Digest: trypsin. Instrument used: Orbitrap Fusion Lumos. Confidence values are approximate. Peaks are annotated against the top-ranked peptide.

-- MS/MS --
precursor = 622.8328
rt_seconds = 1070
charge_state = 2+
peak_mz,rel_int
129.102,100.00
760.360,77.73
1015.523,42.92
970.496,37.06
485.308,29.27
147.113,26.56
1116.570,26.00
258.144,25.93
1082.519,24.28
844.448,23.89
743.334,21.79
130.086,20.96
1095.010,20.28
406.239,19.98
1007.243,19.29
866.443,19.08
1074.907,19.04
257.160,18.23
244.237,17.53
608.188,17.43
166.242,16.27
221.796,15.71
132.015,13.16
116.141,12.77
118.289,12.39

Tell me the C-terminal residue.
Lysine, i.e. K.

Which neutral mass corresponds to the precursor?
M = (m/z − 1.00728) × 2 = 1243.651 Da.

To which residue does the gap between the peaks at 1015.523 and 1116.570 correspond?
That is a gap of 101.047, so it matches threonine (T) (residue mass 101.048).

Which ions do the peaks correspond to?
y1-H2O	129.10
y1-NH3	130.09
y1	147.11
y2-H2O	257.16
y2-NH3	258.14
y4	485.31
b8-NH3	743.33
b8	760.36
y8	844.45
b10	970.50
y10	1015.52
y11	1116.57

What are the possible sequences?
KTGNSTGNPLQK (confidence 0.99)

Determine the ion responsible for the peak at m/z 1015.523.
Ion y10 is the peak at m/z 1015.523: the last 10 residues (GNSTGNPLQK), charge 1+.

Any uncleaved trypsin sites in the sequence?
Yes, 1: after K1.